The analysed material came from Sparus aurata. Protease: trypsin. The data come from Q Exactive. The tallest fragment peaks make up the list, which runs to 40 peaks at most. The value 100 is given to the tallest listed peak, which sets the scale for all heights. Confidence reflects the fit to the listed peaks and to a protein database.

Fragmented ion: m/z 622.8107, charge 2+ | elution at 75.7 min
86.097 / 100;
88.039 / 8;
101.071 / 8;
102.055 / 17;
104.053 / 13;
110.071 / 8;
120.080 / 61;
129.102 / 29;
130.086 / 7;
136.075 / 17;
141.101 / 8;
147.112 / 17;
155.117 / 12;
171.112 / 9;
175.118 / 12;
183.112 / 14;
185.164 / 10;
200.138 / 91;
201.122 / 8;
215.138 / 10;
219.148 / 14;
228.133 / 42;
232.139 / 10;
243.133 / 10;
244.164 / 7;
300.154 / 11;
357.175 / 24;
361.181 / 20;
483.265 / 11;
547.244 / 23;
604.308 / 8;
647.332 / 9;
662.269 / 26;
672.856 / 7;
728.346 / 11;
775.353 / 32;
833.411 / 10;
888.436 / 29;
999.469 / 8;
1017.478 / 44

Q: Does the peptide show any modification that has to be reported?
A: None.

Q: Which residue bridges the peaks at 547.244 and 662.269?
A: The residue matching the gap of 115.025 is aspartate (D), residue mass 115.027.

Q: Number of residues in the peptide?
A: Residue count: 11.

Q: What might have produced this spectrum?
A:
- NIELLDADEGR, very strong, 99%

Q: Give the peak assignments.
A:
mz,ion
86.10,imm L/I
88.04,imm D
102.06,imm E
175.12,y1
200.14,a2
215.14,int(IE-CO)
228.13,b2
232.14,y2
243.13,int(IE)
300.15,int(LDA)
357.18,b3
361.18,y3
547.24,y5
662.27,y6
775.35,y7
888.44,y8
999.47,y9-H2O
1017.48,y9

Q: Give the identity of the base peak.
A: m/z 86.097 represents imm L/I, namely the immonium ion of leucine or isoleucine.